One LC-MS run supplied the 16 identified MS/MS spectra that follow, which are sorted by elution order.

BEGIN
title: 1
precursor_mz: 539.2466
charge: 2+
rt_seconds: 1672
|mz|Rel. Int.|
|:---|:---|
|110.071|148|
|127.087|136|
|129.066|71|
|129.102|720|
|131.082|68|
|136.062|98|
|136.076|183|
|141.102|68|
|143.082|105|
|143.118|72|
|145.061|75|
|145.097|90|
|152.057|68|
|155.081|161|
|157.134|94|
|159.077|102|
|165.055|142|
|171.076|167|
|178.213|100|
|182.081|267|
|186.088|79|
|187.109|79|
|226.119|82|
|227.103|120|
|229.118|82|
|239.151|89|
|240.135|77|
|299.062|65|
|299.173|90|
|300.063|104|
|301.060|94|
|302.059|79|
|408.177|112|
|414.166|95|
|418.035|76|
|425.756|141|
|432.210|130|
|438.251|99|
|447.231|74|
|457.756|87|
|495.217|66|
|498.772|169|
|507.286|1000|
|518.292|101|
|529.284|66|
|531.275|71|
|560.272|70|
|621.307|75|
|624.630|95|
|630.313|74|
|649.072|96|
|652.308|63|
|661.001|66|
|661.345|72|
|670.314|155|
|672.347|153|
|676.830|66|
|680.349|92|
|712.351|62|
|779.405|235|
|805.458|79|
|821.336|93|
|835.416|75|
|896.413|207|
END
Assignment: KQPDNSPEY [near certain]
Assigned peaks: 182.081 = y1, 408.177 = y3, 495.217 = y4, 821.336 = y7, 670.314 = b6, 896.413 = b8, 239.151 = b2-H2O, 240.135 = b2-NH3, 226.119 = b4-H2O^2+, 652.308 = b6-H2O, 136.076 = imm(Y)

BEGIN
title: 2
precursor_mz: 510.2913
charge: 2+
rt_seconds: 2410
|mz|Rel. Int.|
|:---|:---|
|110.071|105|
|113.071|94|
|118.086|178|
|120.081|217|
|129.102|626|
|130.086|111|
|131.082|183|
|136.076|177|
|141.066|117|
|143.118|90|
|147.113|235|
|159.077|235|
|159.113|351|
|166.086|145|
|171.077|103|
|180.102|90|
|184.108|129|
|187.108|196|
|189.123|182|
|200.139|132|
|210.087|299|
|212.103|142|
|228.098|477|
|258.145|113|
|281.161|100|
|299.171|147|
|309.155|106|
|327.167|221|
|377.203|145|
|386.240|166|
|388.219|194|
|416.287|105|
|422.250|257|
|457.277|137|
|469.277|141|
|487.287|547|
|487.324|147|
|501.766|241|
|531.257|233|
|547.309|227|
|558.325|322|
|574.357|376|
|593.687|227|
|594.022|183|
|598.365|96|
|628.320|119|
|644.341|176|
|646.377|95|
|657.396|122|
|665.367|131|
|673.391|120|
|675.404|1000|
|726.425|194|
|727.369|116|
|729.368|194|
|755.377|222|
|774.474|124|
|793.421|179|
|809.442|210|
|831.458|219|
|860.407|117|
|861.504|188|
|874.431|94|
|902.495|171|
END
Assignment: GTSVTSAKVAV [near certain]
Assigned peaks: 118.086 = y1, 189.123 = y2, 416.287 = y4, 487.324 = y5, 574.357 = y6, 675.404 = y7, 774.474 = y8, 861.504 = y9, 159.077 = b2, 831.458 = b9, 902.495 = b10, 657.396 = y7-H2O, 422.250 = y9-H2O^2+, 141.066 = b2-H2O, 228.098 = b3-H2O, 327.167 = b4-H2O, 131.082 = a2, 386.240 = SAKV internal, 388.219 = TSAK internal

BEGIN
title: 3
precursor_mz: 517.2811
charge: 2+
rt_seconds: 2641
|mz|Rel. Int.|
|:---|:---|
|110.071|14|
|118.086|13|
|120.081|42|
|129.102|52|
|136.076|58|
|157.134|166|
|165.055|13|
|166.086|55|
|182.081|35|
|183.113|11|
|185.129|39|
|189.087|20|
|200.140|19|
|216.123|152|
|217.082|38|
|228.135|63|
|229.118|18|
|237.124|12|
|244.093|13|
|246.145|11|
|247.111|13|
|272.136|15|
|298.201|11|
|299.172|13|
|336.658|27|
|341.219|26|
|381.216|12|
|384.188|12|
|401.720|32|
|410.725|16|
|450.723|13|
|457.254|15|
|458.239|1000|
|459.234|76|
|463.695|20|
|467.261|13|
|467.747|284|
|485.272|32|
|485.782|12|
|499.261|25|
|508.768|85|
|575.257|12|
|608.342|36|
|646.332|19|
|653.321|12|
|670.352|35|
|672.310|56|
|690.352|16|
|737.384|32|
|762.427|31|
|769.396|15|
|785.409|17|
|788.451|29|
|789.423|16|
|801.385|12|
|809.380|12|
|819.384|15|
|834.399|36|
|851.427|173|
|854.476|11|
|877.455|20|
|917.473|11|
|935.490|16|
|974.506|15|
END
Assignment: RDNIFRNV [very likely]
Assigned peaks: 118.086 = y1, 762.427 = y6, 877.455 = y7, 272.136 = b2, 499.261 = b4, 646.332 = b5, 401.720 = b6^2+, 785.409 = b6-NH3, 508.768 = parent-NH3^2+, 120.081 = imm(F)
Looks chimeric with: VM(ox)DSKIVQV (2+), giving 246.145 = y2, 247.111 = b2, 690.352 = b6, 788.451 = y7, 789.423 = b7, 917.473 = b8, 935.490 = y8

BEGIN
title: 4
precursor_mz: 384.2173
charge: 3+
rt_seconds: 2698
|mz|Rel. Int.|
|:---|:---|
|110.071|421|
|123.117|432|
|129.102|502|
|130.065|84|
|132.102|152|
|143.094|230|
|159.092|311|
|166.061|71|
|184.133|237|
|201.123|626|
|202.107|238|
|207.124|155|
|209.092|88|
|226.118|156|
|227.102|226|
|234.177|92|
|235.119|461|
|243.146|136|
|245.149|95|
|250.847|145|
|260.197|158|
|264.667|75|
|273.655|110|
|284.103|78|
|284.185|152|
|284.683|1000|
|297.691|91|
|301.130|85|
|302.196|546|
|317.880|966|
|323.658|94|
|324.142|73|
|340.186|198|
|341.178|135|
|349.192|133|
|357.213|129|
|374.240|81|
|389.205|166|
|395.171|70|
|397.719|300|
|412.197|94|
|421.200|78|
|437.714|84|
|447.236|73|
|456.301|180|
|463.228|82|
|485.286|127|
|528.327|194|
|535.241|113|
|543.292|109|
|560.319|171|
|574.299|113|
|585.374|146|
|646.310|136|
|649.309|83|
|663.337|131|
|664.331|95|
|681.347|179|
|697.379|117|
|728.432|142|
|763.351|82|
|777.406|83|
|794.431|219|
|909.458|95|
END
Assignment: KDLPHWNKL [near certain]
Assigned peaks: 132.102 = y1, 260.197 = y2, 374.240 = y3, 560.319 = y4, 697.379 = y5, 349.192 = y5^2+, 794.431 = y6, 397.719 = y6^2+, 357.213 = b3, 777.406 = b6, 389.205 = b6^2+, 543.292 = y4-NH3, 226.118 = b2-H2O, 227.102 = b2-NH3, 340.186 = b3-NH3, 574.299 = b5-NH3, 437.714 = b7-NH3^2+, 421.200 = PHW internal, 463.228 = DLPH internal, 535.241 = PHWN internal, 663.337 = PHWNK internal, 110.071 = imm(H), 159.092 = imm(W)

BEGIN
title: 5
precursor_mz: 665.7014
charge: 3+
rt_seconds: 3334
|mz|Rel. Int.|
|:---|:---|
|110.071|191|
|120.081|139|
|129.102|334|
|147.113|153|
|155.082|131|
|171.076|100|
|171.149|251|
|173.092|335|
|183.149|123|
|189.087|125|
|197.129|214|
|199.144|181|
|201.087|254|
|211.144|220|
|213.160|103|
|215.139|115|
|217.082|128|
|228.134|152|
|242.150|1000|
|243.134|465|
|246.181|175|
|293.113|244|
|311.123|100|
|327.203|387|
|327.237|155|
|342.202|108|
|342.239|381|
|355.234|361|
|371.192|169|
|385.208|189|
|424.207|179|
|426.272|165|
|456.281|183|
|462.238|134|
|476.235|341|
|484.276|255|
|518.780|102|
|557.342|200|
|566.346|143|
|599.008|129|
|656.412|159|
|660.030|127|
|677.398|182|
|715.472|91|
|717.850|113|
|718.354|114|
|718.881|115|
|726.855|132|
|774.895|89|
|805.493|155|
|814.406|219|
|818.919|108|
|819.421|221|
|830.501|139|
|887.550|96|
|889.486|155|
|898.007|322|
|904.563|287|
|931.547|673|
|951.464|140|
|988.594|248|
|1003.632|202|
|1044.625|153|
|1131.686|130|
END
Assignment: AESGNKVQHITDATLAIVK [near certain]
Assigned peaks: 147.113 = y1, 246.181 = y2, 715.472 = y7, 830.501 = y8, 931.547 = y9, 1044.625 = y10, 898.007 = y17^2+, 599.008 = y17^3+, 201.087 = b2, 814.406 = b8, 951.464 = b9, 476.235 = b9^2+, 726.855 = b14^2+, 818.919 = b16^2+, 129.102 = y1-H2O, 342.239 = y3-NH3, 889.486 = y17-NH3^2+, 717.850 = b14-H2O^2+, 173.092 = a2, 660.030 = parent-NH3^3+, 110.071 = imm(H), 718.354 = b14-H2O^2+ 13C

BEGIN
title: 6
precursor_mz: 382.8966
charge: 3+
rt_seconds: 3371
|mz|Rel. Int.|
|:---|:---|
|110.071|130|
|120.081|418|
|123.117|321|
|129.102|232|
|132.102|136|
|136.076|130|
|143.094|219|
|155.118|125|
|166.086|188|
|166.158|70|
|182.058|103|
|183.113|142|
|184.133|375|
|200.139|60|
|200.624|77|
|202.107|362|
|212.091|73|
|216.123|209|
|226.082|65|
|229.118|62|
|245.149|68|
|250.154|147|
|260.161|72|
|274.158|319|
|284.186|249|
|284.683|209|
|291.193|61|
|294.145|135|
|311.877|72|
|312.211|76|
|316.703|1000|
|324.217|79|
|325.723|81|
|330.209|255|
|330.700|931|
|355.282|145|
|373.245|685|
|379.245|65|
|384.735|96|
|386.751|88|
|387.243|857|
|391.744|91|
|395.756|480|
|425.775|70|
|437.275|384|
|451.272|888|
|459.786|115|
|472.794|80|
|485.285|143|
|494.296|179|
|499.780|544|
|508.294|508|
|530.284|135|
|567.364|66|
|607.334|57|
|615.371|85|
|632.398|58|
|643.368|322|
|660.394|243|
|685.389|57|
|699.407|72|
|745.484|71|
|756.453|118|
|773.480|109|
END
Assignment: RRSFIIQNI [near certain]
Assigned peaks: 132.102 = y1, 200.624 = b3^2+, 274.158 = b4^2+, 660.394 = b5, 330.700 = b5^2+, 773.480 = b6, 387.243 = b6^2+, 451.272 = b7^2+, 508.294 = b8^2+, 229.118 = y2-NH3, 530.284 = b4-NH3, 643.368 = b5-NH3, 756.453 = b6-NH3, 499.780 = b8-NH3^2+, 632.398 = a5, 745.484 = a6, 120.081 = imm(F)

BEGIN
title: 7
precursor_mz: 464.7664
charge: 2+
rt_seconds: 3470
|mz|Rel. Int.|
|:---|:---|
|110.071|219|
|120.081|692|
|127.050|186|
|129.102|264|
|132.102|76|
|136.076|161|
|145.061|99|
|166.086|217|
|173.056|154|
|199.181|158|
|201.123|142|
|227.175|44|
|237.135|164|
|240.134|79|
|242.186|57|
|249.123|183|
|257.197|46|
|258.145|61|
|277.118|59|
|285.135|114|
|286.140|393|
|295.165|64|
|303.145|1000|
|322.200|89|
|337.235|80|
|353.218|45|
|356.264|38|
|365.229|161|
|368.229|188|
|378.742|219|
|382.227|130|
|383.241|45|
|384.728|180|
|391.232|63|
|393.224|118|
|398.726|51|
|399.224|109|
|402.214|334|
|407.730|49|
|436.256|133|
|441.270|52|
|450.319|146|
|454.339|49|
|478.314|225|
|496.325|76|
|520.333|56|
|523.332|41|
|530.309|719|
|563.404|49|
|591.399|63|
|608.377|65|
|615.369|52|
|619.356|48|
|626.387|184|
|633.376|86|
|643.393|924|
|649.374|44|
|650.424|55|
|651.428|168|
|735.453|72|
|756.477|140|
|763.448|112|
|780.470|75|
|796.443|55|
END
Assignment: GDIIKVHF [near certain]
Assigned peaks: 166.086 = y1, 303.145 = y2, 402.214 = y3, 530.309 = y4, 643.393 = y5, 322.200 = y5^2+, 756.477 = y6, 378.742 = y6^2+, 436.256 = y7^2+, 173.056 = b2, 286.140 = b3, 399.224 = b4, 626.387 = b6, 763.448 = b7, 382.227 = b7^2+, 285.135 = y2-H2O, 608.377 = b6-H2O, 145.061 = a2, 258.145 = a3, 735.453 = a7, 199.181 = II-CO internal, 227.175 = II internal, 237.135 = VH internal, 242.186 = IK internal, 365.229 = KVH internal, 454.339 = IIKV internal, 478.314 = IKVH internal, 110.071 = imm(H), 120.081 = imm(F)

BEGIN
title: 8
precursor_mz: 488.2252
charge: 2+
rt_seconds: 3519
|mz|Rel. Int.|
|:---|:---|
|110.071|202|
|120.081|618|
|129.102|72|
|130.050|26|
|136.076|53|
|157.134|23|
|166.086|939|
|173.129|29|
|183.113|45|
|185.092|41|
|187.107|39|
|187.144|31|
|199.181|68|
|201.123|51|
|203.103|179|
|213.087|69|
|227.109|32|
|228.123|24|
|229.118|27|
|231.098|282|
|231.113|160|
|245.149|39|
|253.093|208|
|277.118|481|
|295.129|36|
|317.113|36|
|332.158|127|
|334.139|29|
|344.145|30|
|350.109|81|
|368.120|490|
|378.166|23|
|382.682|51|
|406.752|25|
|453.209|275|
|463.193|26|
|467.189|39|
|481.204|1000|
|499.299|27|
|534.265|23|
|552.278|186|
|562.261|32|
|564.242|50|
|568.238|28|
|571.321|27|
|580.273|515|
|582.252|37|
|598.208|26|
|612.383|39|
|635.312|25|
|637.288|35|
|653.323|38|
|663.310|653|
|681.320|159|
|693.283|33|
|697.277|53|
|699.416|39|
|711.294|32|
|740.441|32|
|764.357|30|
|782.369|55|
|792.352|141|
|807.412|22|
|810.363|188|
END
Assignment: HDDIVTEF [near certain]
Assigned peaks: 166.086 = y1, 295.129 = y2, 253.093 = b2, 368.120 = b3, 481.204 = b4, 580.273 = b5, 681.320 = b6, 810.363 = b7, 277.118 = y2-H2O, 378.166 = y3-H2O, 350.109 = b3-H2O, 463.193 = b4-H2O, 562.261 = b5-H2O, 663.310 = b6-H2O, 332.158 = b6-H2O^2+, 792.352 = b7-H2O, 453.209 = a4, 552.278 = a5, 653.323 = a6, 782.369 = a7, 173.129 = VT-CO internal, 183.113 = VT-H2O internal, 201.123 = VT internal, 203.103 = TE-CO internal, 213.087 = TE-H2O internal, 229.118 = DI internal, 231.098 = TE internal, 344.145 = DDI internal, 110.071 = imm(H), 120.081 = imm(F)

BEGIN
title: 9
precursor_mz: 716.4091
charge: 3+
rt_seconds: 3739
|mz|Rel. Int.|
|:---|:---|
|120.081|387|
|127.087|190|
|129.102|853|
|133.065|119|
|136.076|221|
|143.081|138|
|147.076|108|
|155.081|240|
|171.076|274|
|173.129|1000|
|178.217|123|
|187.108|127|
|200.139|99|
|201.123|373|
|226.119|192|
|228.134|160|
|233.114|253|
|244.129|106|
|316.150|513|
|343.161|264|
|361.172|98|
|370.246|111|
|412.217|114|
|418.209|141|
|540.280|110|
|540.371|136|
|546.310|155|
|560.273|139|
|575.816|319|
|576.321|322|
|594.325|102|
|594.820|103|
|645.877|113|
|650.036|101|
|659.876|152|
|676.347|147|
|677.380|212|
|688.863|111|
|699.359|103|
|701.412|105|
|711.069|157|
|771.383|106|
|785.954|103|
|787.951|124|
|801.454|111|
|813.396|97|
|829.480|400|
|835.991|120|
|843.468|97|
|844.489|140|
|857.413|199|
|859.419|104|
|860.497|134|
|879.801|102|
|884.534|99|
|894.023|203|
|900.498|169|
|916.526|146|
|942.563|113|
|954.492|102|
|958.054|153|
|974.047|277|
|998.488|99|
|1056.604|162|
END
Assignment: SIDLKDKYKNIGAKLVQDV [near certain]
Assigned peaks: 233.114 = y2, 361.172 = y3, 701.412 = y6, 829.480 = y8, 942.563 = y9, 1056.604 = y10, 916.526 = y16^2+, 974.047 = y17^2+, 201.123 = b2, 316.150 = b3, 546.310 = b9^2+, 659.876 = b11^2+, 787.951 = b14^2+, 844.489 = b15^2+, 894.023 = b16^2+, 958.054 = b17^2+, 343.161 = y3-H2O, 594.325 = b10-H2O^2+, 594.820 = b10-NH3^2+, 173.129 = a2, 200.139 = AK internal, 228.134 = NI internal, 244.129 = KD internal, 370.246 = IGAK internal, 136.076 = imm(Y)

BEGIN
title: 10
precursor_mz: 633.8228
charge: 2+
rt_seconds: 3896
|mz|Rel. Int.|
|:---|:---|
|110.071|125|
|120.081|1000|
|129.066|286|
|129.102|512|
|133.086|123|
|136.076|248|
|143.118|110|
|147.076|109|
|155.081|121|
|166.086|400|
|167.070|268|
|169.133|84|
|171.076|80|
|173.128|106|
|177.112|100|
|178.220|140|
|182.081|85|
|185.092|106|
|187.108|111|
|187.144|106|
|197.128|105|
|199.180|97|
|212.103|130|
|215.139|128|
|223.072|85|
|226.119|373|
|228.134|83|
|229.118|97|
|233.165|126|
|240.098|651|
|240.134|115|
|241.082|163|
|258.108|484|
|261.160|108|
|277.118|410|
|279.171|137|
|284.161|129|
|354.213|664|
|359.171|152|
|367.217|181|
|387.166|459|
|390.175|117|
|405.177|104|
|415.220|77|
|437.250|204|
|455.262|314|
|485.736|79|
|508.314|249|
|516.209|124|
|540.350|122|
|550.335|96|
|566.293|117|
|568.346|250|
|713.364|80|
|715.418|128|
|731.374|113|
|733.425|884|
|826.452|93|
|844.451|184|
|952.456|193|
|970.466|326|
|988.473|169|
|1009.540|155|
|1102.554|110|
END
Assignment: EQFEPQKTLF [near certain]
Assigned peaks: 166.086 = y1, 279.171 = y2, 508.314 = y4, 733.425 = y6, 367.217 = y6^2+, 1009.540 = y8, 258.108 = b2, 405.177 = b3, 988.473 = b8, 261.160 = y2-H2O, 715.418 = y6-H2O, 844.451 = y7-H2O, 240.098 = b2-H2O, 241.082 = b2-NH3, 387.166 = b3-H2O, 516.209 = b4-H2O, 970.466 = b8-H2O, 485.736 = b8-H2O^2+, 187.144 = TL-CO internal, 197.128 = TL-H2O internal, 215.139 = TL internal, 226.119 = PQ internal, 277.118 = FE internal, 354.213 = PQK internal, 455.262 = PQKT internal, 568.346 = PQKTL internal, 120.081 = imm(F)

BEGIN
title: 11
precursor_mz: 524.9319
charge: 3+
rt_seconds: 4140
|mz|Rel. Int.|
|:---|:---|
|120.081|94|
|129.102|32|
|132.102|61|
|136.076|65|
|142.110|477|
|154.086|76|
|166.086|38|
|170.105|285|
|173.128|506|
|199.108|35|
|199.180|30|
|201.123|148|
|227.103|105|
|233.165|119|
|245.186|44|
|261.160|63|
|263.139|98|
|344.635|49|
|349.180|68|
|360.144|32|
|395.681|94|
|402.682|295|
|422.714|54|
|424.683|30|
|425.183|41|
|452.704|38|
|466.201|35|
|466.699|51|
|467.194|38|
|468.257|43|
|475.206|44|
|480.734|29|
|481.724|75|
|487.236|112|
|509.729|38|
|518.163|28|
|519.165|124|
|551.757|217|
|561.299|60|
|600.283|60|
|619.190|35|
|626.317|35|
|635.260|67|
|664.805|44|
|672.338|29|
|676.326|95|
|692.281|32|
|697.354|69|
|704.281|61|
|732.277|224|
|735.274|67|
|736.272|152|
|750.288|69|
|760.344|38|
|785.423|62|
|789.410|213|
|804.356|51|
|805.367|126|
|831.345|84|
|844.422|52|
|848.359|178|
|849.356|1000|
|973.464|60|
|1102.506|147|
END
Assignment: RGGHFAAFEEPELL [near certain]
Assigned peaks: 132.102 = y1, 245.186 = y2, 626.317 = b6, 697.354 = b7, 349.180 = b7^2+, 844.422 = b8, 422.714 = b8^2+, 973.464 = b9, 487.236 = b9^2+, 1102.506 = b10, 551.757 = b10^2+, 600.283 = b11^2+, 664.805 = b12^2+, 120.081 = imm(F)

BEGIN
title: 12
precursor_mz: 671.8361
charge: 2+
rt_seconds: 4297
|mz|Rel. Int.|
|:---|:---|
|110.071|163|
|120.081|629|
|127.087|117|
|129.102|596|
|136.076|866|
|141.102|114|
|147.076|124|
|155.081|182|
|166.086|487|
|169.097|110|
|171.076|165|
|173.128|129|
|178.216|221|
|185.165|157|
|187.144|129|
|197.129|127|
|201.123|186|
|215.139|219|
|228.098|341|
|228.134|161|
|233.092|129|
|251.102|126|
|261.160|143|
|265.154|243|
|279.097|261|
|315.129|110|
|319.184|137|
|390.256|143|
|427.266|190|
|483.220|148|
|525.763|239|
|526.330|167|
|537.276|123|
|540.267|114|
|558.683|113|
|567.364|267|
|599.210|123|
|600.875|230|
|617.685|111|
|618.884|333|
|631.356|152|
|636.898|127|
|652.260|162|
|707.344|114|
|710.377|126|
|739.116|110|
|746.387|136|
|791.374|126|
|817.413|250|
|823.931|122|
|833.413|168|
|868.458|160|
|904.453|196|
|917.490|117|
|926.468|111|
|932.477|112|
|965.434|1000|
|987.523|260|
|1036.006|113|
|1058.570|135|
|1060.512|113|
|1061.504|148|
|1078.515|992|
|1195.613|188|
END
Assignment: SSASDGFKANLVF [very likely]
Assigned peaks: 166.086 = y1, 265.154 = y2, 652.260 = b7, 965.434 = b10, 483.220 = b10^2+, 1078.515 = b11, 228.098 = b3-H2O, 315.129 = b4-H2O, 1060.512 = b11-H2O, 147.076 = a2, 427.266 = KANL internal, 120.081 = imm(F)

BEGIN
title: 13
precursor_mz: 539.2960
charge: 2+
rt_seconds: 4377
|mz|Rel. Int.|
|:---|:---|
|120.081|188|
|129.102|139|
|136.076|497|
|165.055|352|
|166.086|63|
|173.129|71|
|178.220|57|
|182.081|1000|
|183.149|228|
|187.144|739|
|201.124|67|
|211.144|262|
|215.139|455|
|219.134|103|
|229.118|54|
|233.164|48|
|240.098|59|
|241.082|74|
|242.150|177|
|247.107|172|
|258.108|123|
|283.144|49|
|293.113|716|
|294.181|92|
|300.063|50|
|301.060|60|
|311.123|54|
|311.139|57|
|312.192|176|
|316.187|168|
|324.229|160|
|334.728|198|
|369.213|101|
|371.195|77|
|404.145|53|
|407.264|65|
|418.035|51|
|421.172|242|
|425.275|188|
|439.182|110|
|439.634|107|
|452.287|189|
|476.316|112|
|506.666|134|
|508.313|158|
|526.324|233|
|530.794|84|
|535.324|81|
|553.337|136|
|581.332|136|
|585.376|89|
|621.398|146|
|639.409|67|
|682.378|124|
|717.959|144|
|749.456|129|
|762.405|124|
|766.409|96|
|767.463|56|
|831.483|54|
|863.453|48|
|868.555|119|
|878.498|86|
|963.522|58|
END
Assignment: TLTPIIQEY [near certain]
Assigned peaks: 182.081 = y1, 311.123 = y2, 439.182 = y3, 762.405 = y6, 863.453 = y7, 215.139 = b2, 316.187 = b3, 526.324 = b5, 639.409 = b6, 767.463 = b7, 293.113 = y2-H2O, 421.172 = y3-H2O, 508.313 = b5-H2O, 621.398 = b6-H2O, 749.456 = b7-H2O, 878.498 = b8-H2O, 187.144 = a2, 183.149 = PI-CO internal, 211.144 = PI internal, 240.098 = QE-H2O internal, 242.150 = IQ internal, 258.108 = QE internal, 294.181 = LTP-H2O internal, 312.192 = LTP internal, 324.229 = PII internal, 371.195 = IQE internal, 425.275 = LTPI internal, 452.287 = PIIQ internal, 581.332 = PIIQE internal, 136.076 = imm(Y)

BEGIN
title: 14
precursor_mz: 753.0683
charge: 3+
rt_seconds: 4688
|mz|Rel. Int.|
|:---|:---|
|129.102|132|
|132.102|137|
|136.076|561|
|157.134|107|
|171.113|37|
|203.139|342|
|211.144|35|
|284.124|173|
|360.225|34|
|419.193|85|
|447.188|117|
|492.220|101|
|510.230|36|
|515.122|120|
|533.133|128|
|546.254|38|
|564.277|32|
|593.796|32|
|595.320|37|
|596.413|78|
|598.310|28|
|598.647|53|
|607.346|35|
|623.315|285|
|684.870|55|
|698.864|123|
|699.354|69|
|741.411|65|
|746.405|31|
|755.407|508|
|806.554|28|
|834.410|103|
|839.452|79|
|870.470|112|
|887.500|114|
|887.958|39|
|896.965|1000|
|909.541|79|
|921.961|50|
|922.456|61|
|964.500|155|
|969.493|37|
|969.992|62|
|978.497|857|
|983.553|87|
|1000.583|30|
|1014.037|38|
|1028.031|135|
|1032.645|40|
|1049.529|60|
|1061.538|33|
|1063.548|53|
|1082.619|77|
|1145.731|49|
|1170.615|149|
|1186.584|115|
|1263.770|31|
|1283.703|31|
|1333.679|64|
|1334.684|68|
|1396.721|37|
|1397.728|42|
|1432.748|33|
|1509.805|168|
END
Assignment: DEKHLPTLDHPIIPADYVAI [near certain]
Assigned peaks: 132.102 = y1, 203.139 = y2, 510.230 = b4, 623.315 = b5, 1049.529 = b9, 1186.584 = b10, 593.796 = b10^2+, 1396.721 = b12, 698.864 = b12^2+, 1509.805 = b13, 755.407 = b13^2+, 839.452 = b15^2+, 896.965 = b16^2+, 978.497 = b17^2+, 1028.031 = b18^2+, 1063.548 = b19^2+, 492.220 = b4-H2O, 746.405 = b13-H2O^2+, 887.958 = b16-H2O^2+, 969.493 = b17-H2O^2+, 969.992 = b17-NH3^2+, 595.320 = a5, 171.113 = VA internal, 211.144 = LP internal, 284.124 = PAD internal, 447.188 = PADY internal, 546.254 = PADYV internal, 564.277 = PTLDH internal, 607.346 = PIIPAD internal, 136.076 = imm(Y), 1397.728 = b12 13C

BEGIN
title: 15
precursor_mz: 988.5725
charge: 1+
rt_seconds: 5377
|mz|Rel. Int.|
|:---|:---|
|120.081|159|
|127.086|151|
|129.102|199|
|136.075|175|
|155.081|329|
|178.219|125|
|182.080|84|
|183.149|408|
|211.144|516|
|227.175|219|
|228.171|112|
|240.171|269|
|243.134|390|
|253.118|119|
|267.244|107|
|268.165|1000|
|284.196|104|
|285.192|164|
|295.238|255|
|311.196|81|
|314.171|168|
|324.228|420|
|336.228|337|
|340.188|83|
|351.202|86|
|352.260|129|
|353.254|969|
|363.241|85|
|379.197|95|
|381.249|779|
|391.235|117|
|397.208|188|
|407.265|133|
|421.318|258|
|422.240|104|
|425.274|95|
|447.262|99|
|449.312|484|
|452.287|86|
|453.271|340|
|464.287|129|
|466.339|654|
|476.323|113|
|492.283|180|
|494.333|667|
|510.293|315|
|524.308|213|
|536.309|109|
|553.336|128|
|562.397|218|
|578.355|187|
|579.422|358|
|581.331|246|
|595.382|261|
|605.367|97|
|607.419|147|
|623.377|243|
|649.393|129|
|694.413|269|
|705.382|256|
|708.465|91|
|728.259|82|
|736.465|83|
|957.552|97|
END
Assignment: LLGPLLEAY [very likely]; alternatively LLPGIELFS [long shot]
The fragments do not clearly separate these candidates.
Assigned peaks under the best match: 182.080 = y1, 253.118 = y2, 705.382 = y6, 227.175 = b2, 284.196 = b3, 381.249 = b4, 494.333 = b5, 607.419 = b6, 736.465 = b7, 363.241 = b4-H2O, 476.323 = b5-H2O, 353.254 = a4, 466.339 = a5, 579.422 = a6, 708.465 = a7, 136.075 = imm(Y)

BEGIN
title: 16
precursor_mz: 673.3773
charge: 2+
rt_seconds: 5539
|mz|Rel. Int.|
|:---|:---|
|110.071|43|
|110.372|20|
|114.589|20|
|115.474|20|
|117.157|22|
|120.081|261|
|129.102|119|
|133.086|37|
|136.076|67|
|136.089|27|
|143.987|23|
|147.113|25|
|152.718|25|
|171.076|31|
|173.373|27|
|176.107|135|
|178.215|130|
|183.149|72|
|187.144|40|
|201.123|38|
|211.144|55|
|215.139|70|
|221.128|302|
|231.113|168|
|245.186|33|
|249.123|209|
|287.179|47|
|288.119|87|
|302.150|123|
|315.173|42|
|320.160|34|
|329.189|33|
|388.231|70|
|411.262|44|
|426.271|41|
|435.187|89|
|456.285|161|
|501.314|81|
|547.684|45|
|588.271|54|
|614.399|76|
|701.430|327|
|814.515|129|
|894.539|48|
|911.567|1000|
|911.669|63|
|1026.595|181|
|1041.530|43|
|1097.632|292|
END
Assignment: FTADPLSLLRNV [near certain]
Assigned peaks: 388.231 = y3, 501.314 = y4, 614.399 = y5, 701.430 = y6, 814.515 = y7, 911.567 = y8, 456.285 = y8^2+, 1026.595 = y9, 1097.632 = y10, 249.123 = b2, 320.160 = b3, 435.187 = b4, 894.539 = y8-NH3, 231.113 = b2-H2O, 302.150 = b3-H2O, 221.128 = a2, 183.149 = PL-CO internal, 201.123 = LS internal, 211.144 = PL internal, 288.119 = TAD internal, 411.262 = PLSL internal, 120.081 = imm(F)

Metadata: The sample material stems from Homo sapiens. Sample conditions: extract: HLA-I bound peptides (immunoprecipitation). Enzyme field: none; sample not digested. Instrument = Orbitrap Fusion Lumos; fragmentation = HCD.